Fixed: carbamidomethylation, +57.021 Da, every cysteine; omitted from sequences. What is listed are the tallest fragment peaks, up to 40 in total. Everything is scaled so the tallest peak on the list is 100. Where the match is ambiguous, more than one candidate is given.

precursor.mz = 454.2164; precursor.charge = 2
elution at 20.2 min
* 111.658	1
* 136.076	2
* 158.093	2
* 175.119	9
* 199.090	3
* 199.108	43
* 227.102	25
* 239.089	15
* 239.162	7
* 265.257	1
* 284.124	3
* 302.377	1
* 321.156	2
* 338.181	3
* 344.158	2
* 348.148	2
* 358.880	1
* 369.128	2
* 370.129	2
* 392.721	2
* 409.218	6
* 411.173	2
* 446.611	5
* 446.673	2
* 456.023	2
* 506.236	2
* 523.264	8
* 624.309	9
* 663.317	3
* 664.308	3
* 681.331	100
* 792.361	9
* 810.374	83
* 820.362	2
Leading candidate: PEGTNAYR
Reliability: almost certain, 99%
Elemental formula: C38H58N12O14
Error: -1.4 ppm
Measured neutral mass: 906.418 Da
Labelled peaks:
136.08 → imm(Y)
158.09 → y1-NH3
175.12 → y1
199.11 → a2
227.10 → b2
284.12 → b3
321.16 → y2-NH3
338.18 → y2
344.16 → int. GTNA
409.22 → y3
506.24 → y4-NH3
523.26 → y4
624.31 → y5
663.32 → y6-H2O
664.31 → y6-NH3
681.33 → y6
792.36 → y7-H2O
810.37 → y7

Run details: Organism(s): Homo sapiens. The peptide ions were fragmented by HCD.